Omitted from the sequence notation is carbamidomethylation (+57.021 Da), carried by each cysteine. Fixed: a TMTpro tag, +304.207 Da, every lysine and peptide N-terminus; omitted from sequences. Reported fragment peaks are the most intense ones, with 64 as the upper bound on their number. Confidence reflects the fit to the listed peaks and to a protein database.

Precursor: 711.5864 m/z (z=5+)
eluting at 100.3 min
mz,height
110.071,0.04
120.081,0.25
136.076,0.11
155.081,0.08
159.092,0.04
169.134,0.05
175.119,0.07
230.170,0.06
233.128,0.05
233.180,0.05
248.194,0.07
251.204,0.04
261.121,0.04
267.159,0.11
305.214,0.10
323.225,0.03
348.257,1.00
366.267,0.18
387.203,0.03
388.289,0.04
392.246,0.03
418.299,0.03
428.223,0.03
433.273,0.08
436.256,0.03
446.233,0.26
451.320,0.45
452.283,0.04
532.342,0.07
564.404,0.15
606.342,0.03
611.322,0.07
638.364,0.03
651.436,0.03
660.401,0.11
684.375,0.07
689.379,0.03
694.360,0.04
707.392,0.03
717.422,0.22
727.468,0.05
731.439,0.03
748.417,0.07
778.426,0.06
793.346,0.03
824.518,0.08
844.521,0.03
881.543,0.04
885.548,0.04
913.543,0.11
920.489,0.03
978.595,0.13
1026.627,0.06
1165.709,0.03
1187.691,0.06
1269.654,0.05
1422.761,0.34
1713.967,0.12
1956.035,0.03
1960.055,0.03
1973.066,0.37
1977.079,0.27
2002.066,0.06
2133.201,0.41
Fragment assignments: 451.320 is y1 +K | 564.404 is y2 +I | 727.468 is y3 +Y | 824.518 is y4 +P | 881.543 is y5 +G | 978.595 is y6 +P | 433.273 is b1 +Q | 532.342 is b2 +V | 660.401 is b3 +Q | 717.422 is b4 +G | 913.543 is b6 +PV | 1026.627 is b7 +L | 885.548 is a6 | 120.081 is immonium F | 136.076 is immonium Y | 305.214 is cleaved tag
Best match: QVQGPVLVEDTCLCFNALGGLPGPYIK
Certainty: 0.90
Modifications: only the fixed ones; Monoisotopic mass: 3552.8970 Da; Share of listed intensity explained: 30%; Cleavages seen: 12 of 26; Precursor neutral mass: 3552.896 Da

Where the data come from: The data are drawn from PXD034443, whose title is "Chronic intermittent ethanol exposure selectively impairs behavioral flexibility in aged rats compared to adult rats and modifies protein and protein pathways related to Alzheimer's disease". The material is from Rattus norvegicus. Sample conditions: material: hippocampus; time: aged (70 weeks old at start); tmt mix: ethanol gavage and water gavage rats; fraction: 10. The proteins were cleaved with trypsin. Analysis was carried out on Q Exactive HF.